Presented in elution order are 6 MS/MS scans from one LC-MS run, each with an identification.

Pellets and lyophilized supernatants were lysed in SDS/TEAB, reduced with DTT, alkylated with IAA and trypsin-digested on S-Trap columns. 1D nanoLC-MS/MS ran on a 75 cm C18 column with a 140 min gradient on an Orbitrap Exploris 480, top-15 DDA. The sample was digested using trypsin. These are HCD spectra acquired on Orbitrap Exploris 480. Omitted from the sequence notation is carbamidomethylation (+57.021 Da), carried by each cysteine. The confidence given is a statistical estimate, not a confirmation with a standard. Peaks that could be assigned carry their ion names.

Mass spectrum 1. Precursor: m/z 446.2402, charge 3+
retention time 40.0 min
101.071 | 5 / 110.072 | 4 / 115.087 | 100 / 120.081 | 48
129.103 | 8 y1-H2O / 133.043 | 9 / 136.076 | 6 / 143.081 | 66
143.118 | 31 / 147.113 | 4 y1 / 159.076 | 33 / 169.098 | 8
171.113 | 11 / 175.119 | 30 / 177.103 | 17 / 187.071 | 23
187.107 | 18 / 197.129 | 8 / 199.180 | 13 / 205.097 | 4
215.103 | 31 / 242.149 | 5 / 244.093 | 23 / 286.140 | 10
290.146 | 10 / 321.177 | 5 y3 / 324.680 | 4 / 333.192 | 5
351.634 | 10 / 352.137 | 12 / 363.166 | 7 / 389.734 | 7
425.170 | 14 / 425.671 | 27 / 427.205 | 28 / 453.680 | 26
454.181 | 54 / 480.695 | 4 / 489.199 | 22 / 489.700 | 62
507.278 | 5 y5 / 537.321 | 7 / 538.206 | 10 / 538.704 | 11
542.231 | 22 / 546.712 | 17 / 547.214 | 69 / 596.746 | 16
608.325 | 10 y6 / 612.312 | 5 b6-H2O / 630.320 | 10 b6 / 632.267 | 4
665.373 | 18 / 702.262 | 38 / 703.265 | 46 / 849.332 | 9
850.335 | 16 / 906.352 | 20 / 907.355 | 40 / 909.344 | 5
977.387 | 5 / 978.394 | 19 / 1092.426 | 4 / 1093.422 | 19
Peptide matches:
1. RDLTGSVTSVSSK, probability 90%
Calculated monoisotopic mass: 1335.6994 Da | Precursor mass error: -0.5 ppm | Share of listed intensity explained: 4% | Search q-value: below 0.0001 | Order taken from the database: R1-S6, S9-V10
Probable co-eluting peptide: AAVDAGFCDHDR (3+), giving 143.081 -> b2; 175.119 -> y1; 242.149 -> b3; 290.146 -> y2; 427.205 -> y3; 542.231 -> y4; 702.262 -> y5; 849.332 -> y6; 906.352 -> y7; 977.387 -> y8

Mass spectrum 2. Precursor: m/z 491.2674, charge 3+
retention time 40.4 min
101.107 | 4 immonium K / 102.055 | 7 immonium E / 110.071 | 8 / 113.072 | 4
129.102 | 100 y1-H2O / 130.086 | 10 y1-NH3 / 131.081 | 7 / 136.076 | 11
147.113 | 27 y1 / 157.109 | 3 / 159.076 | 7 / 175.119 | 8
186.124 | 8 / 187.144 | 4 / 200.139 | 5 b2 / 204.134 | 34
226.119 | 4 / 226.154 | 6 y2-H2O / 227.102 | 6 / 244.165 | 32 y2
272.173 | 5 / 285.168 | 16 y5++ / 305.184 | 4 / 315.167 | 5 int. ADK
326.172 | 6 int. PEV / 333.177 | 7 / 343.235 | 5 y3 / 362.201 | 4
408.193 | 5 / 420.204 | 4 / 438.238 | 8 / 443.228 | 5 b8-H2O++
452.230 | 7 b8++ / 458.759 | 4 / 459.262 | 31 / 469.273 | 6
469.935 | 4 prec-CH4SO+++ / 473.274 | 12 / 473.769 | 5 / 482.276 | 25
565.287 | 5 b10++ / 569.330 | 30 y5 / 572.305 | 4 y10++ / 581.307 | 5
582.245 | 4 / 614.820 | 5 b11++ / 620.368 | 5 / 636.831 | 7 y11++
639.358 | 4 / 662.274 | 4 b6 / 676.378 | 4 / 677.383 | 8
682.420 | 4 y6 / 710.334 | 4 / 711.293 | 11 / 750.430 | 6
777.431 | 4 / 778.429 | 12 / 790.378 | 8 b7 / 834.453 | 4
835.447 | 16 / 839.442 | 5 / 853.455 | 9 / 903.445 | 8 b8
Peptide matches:
1. AKEM[+15.9949]ADKLPEVPK, probability 99%
Calculated monoisotopic mass: 1470.7752 Da | Precursor mass error: +3.5 ppm | Share of listed intensity explained: 49% | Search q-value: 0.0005 | Order taken from the database: A1-K2, M4-D6, P9-E10
Probable co-eluting peptide: RFTLTGTGK (2+), giving 204.134 -> y2; 305.184 -> y3; 362.201 -> y4; 676.378 -> b6; 677.383 -> y7; 777.431 -> b7; 834.453 -> b8

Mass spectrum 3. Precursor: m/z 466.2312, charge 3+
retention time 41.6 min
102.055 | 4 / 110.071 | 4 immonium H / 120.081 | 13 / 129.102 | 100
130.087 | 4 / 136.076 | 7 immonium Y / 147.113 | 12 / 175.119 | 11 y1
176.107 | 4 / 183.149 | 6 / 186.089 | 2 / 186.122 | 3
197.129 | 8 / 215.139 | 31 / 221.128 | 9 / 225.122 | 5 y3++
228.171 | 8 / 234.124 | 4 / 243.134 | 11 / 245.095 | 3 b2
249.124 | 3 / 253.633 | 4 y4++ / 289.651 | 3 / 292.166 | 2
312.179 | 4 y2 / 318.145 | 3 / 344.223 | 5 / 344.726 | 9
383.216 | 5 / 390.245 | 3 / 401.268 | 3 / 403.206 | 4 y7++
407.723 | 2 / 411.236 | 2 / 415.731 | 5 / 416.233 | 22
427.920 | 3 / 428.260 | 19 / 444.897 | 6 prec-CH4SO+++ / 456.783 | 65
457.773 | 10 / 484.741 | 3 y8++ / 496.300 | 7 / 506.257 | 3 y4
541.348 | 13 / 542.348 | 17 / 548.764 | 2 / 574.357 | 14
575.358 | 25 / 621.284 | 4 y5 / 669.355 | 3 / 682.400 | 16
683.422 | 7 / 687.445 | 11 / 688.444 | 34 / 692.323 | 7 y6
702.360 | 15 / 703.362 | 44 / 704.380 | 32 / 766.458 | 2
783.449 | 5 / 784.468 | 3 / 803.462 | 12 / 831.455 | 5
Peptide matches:
1. M[+15.9949]PALYIADGHHR, probability 90%
Calculated monoisotopic mass: 1395.6718 Da | Precursor mass error: +0.0 ppm | Share of listed intensity explained: 9% | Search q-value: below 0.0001 | Order taken from the database: M1-P2, A3-L4

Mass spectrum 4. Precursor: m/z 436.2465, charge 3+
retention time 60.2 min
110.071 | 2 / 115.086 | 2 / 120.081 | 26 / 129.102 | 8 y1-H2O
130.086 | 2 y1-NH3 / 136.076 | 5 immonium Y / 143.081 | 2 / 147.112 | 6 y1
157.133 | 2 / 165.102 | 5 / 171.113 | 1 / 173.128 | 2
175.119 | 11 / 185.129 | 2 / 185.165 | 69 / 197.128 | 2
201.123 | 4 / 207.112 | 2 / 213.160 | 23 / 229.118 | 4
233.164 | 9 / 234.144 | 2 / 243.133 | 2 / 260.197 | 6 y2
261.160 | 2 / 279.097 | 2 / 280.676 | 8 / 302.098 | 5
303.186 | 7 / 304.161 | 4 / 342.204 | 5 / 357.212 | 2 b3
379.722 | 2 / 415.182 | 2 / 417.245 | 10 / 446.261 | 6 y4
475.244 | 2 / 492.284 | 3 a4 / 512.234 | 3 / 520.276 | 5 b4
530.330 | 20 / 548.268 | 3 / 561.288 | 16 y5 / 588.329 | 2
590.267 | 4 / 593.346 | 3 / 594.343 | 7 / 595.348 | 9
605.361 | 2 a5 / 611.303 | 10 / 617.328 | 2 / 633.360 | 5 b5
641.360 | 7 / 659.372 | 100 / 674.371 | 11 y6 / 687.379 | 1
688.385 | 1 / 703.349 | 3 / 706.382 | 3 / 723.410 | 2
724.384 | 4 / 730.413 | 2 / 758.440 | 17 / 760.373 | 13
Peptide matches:
1. IKDYILDGEIK, probability 90%
Calculated monoisotopic mass: 1305.7180 Da | Precursor mass error: -0.3 ppm | Share of listed intensity explained: 15% | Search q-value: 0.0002 | Order taken from the database: I1-D3, G8-E9
Probable co-eluting peptide: LVEIIER (2+), giving 175.119 -> y1; 213.160 -> b2; 304.161 -> y2; 342.204 -> b3; 417.245 -> y3; 530.330 -> y4; 659.372 -> y5; 758.440 -> y6

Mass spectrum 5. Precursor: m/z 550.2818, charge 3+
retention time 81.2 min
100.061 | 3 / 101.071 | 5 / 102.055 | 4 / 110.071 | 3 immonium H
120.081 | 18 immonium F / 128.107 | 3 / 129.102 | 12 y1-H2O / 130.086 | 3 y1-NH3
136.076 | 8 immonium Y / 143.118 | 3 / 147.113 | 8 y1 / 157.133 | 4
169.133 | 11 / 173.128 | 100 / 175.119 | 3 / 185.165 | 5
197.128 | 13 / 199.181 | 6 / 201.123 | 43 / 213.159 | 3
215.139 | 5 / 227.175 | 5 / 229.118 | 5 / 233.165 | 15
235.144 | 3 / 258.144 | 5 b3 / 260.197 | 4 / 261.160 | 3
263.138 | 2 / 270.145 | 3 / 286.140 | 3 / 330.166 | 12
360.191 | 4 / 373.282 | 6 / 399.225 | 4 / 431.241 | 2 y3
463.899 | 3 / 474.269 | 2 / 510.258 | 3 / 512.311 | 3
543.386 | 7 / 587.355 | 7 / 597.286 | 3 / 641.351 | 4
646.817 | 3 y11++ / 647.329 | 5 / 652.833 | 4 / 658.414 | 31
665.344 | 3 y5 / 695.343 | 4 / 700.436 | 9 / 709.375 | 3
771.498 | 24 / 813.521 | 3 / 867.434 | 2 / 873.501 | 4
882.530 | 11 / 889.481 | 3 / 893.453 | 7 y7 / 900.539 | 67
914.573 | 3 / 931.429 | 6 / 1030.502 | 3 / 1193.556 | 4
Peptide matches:
1. SGLVDNGIDLAYHFK, probability 90%
Calculated monoisotopic mass: 1647.8257 Da | Precursor mass error: -1.3 ppm | Share of listed intensity explained: 13% | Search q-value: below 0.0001 | Order taken from the database: S1-L3, D5-I8, D9-L10, A11-Y12, H13-F14

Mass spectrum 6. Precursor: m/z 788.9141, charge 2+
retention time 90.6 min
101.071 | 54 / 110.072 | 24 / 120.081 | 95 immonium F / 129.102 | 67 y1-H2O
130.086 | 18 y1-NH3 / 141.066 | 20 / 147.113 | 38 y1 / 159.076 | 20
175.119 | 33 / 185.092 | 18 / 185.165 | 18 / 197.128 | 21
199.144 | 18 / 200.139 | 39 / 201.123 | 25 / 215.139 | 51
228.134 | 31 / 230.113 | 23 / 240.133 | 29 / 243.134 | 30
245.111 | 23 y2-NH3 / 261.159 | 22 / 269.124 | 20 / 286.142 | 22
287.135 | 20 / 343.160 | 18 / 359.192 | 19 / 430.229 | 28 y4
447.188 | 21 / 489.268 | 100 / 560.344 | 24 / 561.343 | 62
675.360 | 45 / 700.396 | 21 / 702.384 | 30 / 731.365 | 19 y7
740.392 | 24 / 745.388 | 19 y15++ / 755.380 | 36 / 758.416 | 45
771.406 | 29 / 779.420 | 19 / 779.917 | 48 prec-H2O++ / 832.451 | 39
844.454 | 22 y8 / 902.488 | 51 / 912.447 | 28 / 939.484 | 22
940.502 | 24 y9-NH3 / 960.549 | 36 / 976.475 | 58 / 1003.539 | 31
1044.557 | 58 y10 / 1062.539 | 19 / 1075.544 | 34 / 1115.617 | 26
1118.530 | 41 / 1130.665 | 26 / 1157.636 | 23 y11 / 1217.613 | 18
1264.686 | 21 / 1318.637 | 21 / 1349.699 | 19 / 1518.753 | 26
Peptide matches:
1. SGGFALSLIEATPADK, probability 90%
Calculated monoisotopic mass: 1575.8144 Da | Precursor mass error: -0.5 ppm | Share of listed intensity explained: 24% | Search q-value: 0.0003 | Order taken from the database: G2-A5, S7-L8, E10-T12, P13-D15
Probable co-eluting peptide: GTQLGTITGVDGDFTLSNVPSSAK (3+), giving 159.076 -> b2; 287.135 -> b3; 489.268 -> y5; 902.488 -> y9; 1003.539 -> y10